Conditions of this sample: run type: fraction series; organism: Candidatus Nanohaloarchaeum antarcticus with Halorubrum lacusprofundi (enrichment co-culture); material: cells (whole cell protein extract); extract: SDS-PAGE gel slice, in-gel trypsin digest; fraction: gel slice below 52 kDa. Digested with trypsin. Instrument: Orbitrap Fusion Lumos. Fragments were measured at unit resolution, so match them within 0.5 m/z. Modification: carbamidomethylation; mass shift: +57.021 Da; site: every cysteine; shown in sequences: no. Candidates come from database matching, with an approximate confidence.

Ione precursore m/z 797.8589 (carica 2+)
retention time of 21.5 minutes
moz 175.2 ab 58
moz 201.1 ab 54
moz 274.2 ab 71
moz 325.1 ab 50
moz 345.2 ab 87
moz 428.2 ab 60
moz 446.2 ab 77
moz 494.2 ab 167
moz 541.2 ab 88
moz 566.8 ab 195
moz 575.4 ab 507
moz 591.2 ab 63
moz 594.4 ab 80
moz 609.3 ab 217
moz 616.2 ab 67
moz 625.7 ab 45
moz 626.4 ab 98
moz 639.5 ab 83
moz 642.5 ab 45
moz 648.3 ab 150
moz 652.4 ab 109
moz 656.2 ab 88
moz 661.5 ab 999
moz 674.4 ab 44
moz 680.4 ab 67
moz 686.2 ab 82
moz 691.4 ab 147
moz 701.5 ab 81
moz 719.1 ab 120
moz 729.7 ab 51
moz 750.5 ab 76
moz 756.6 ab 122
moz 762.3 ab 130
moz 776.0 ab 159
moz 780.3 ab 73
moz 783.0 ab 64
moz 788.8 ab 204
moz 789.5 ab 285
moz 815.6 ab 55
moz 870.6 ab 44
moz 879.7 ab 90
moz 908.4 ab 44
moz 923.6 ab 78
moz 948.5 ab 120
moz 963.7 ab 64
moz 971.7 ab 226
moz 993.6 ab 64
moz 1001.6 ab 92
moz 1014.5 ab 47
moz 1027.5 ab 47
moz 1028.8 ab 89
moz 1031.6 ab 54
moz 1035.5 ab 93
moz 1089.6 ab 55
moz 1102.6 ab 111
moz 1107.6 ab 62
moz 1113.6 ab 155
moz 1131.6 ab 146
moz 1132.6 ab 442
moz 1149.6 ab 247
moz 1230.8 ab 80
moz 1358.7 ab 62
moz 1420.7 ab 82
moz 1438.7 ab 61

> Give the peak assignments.
y(1)+ +R	175.2
y(3)+ +RY	494.2
y(4)+ +D	609.3
y(7)+ +PSD	908.4
y(10)+ +PSG	1149.6
y(10)++	575.4
y(12)++ +AT	661.5
y(13)++ +D	719.1
b(3)+ +SAD	274.2
b(4)+ +A	345.2
b(5)+ +T	446.2
b(14)+	1420.7
y(4)-H2O+	591.2
y(8)-NH3+	948.5
y(9)-NH3+	1035.5
y(10)-H2O+	1131.6
y(10)-NH3+	1132.6
y(12)-H2O++	652.4
b(5)-H2O+	428.2
prec-H2O++	788.8

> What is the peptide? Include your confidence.
* SADATPSGPSDDRYR (very high)

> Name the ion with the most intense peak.
The peak at m/z 661.5 belongs to y(12)++, i.e. the last 12 residues (ATPSGPSDDRYR), charge 2+.

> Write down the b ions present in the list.
b3, b4, b5 and b14.